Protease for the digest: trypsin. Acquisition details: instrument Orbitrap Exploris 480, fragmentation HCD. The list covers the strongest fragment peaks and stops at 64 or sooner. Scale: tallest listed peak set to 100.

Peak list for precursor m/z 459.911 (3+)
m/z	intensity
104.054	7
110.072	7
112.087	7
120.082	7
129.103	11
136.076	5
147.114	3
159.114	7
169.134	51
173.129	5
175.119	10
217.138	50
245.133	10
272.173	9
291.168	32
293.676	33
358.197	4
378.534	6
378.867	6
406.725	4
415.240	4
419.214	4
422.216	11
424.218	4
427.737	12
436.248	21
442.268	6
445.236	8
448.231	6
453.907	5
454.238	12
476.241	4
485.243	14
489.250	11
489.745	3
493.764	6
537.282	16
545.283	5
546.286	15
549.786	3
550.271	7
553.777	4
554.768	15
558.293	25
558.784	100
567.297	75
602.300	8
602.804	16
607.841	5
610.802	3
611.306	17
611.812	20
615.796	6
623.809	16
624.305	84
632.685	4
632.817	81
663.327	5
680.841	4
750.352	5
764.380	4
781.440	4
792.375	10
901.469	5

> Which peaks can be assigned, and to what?
175.119 -> y1, 272.173 -> y2, 293.676 -> y5++, 358.197 -> y6++, 436.248 -> y7++, 493.764 -> y8++, 567.297 -> y9++, 378.534 -> y9+++, 632.817 -> y10++, 422.216 -> y10+++, 245.133 -> b2, 663.327 -> b5, 792.375 -> b6, 553.777 -> b9++, 602.300 -> b10++, 427.737 -> y7-NH3++, 485.243 -> y8-NH3++, 558.293 -> y9-H2O++, 558.784 -> y9-NH3++, 623.809 -> y10-H2O++, 624.305 -> y10-NH3++, 217.138 -> a2, 764.380 -> a6, 453.907 -> precursor-H2O+++, 454.238 -> precursor-NH3+++, 104.054 -> Imm-M, 112.087 -> Imm-R-NH3, 120.082 -> Imm-F, 378.867 -> y9+++ 13C

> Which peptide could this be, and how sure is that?
LMFDRETGRPR
Est. probability: 99%